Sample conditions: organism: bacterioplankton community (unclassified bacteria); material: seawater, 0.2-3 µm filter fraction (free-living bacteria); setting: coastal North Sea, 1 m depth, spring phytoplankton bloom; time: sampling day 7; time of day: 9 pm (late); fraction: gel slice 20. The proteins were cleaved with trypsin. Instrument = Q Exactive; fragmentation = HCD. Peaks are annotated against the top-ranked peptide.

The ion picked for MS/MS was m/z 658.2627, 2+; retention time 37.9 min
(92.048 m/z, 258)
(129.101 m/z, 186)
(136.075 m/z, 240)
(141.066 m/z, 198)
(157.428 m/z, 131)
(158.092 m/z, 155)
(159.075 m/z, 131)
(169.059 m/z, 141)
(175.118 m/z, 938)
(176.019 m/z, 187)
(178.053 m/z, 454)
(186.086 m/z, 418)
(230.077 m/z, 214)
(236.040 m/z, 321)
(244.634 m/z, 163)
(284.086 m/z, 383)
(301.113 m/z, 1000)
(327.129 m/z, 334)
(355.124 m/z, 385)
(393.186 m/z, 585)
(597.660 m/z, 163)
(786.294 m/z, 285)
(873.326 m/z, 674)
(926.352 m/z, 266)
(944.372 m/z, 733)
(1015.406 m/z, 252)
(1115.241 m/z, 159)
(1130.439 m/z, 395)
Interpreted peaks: 175.118 y1 +R, 393.186 y2 +W[Dioxidation], 786.294 y5 +YDD, 873.326 y6 +S, 944.372 y7 +A, 1015.406 y8 +A, 1130.439 y9 +D, 186.086 b2 +AN, 301.113 b3 +D, 926.352 y7-H2O, 169.059 b2-NH3, 284.086 b3-NH3, 355.124 b4-NH3, 158.092 a2, 141.066 internal AS-H2O, 159.075 internal AS, 230.077 internal ND, 136.075 imm Y
Best candidate: ANDAASYDDW[Dioxidation]R 90%
PTMs: dioxidation on W10; Formula: C54H74N16O23; Calculated monoisotopic mass: 1314.5113 Da; Error: -0.3 ppm; Cleavages seen: 7 of 10; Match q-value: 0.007; Neutral mass: 1314.511 Da